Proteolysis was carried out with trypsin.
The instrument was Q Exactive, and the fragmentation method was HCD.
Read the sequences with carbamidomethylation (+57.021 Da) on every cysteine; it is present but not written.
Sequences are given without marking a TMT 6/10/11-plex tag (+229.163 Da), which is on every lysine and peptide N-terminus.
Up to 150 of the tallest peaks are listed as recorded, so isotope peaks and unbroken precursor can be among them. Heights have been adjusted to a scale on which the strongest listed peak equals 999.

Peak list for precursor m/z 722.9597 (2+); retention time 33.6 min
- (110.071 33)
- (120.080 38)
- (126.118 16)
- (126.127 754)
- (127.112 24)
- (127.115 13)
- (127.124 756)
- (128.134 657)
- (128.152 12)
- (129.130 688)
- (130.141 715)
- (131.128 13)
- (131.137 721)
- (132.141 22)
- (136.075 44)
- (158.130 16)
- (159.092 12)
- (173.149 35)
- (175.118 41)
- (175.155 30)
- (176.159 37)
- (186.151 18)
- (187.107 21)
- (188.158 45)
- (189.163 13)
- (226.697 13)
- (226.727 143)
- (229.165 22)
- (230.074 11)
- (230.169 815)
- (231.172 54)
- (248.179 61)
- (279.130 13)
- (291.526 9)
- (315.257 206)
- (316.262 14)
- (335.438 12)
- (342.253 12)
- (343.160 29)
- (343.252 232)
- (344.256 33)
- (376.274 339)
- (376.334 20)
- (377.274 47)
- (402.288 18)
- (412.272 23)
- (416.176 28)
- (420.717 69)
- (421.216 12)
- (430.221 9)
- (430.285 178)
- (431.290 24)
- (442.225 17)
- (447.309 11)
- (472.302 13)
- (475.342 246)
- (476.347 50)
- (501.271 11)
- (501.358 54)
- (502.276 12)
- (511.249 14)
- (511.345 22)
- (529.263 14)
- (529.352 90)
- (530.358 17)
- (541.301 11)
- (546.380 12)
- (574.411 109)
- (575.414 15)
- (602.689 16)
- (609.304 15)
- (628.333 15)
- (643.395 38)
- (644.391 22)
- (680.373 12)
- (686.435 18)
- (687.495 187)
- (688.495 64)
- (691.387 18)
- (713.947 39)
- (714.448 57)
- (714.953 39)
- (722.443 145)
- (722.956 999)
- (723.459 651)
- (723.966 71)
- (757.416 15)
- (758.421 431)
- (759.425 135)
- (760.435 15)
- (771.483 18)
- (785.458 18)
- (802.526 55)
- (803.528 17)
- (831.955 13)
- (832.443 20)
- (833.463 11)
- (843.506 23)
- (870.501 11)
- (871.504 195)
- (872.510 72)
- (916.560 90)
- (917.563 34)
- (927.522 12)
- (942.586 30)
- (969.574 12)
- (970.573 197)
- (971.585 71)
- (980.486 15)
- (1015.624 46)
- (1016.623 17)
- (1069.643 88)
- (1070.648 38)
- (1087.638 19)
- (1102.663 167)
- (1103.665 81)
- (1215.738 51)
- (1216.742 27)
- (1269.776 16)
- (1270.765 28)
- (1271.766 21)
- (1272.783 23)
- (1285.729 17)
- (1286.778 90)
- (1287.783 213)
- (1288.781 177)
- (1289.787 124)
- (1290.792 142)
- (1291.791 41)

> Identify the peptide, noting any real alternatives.
ISVNDLVVK
Reliability: almost certain, 99%

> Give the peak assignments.
126.12 [tag reporter], 126.13 [tag reporter], 127.12 [tag reporter], 128.13 [tag reporter], 129.13 [tag reporter], 130.14 [tag reporter], 131.14 [tag reporter], 132.14 [tag reporter M+1], 187.11 [int SV], 230.07 [int ND], 230.17 [intact tag], 231.17 [intact tag M+1], 315.26 [a1], 316.26 [a1 M+1], 343.16 [int NDL], 343.25 [b1], 344.26 [b1 M+1], 376.27 [y1], 377.27 [y1 M+1], 402.29 [a2], 412.27 [b2-H2O], 416.18 [int SVND], 430.29 [b2], 431.29 [b2 M+1], 442.23 [int VNDL], 475.34 [y2], 476.35 [y2 M+1], 501.36 [a3], 511.35 [b3-H2O], 529.35 [b3], 530.36 [b3 M+1], 574.41 [y3], 575.41 [y3 M+1], 643.40 [b4], 644.39 [b4 M+1], 687.50 [y4], 688.50 [y4 M+1], 713.95 [parent-H2O++], 714.45 [parent-NH3++], 714.95 [parent-NH3++ M+1], 722.96 [parent++], 723.46 [parent++ M+1], 723.97 [parent++ M+2], 758.42 [b5], 759.43 [b5 M+1], 760.44 [b5 M+2], 802.53 [y5], 803.53 [y5 M+1], 843.51 [a6], 871.50 [b6], 872.51 [b6 M+1], 916.56 [y6], 917.56 [y6 M+1], 942.59 [a7], 970.57 [b7], 971.59 [b7 M+1], 1015.62 [y7], 1016.62 [y7 M+1], 1069.64 [b8], 1070.65 [b8 M+1], 1102.66 [y8], 1103.67 [y8 M+1]

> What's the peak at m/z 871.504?
The peak at m/z 871.504 belongs to b6, i.e. the first 6 residues (ISVNDL), charge 1+.